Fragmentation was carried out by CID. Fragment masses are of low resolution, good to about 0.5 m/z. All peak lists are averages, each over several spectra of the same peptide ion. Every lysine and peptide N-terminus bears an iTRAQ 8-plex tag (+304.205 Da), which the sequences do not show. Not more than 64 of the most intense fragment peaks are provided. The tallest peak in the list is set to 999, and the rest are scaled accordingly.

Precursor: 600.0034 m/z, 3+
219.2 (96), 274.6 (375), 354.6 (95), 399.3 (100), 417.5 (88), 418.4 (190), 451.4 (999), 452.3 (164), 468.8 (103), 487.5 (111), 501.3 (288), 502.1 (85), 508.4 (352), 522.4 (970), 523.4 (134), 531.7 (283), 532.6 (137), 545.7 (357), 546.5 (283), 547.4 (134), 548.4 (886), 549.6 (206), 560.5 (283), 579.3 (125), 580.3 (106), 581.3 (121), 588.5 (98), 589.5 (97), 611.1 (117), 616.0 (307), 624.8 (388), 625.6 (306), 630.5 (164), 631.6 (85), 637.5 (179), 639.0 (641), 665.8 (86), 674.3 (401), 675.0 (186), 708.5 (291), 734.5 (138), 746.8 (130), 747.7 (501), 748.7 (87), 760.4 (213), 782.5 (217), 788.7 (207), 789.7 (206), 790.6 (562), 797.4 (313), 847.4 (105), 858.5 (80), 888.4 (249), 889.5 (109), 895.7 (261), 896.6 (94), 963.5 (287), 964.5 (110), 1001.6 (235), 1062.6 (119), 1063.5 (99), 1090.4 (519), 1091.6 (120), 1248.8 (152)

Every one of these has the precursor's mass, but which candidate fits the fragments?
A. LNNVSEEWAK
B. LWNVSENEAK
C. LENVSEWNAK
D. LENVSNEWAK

Option D. b and y ions matched in the spectrum: 7 for A, 3 for B, 6 for C and 9 for D.

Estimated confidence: 0.99
Labelled peaks: b1 (418.4); y1 (451.4); y1 M+1 (452.3); y2 (522.4); y2 M+1 (523.4); b7(2+) (545.7); b8(2+) (639.0); b9(2+) (674.3); y3 (708.5); b4 (760.4); b5 (847.4); b7 (1090.4); b7 M+1 (1091.6)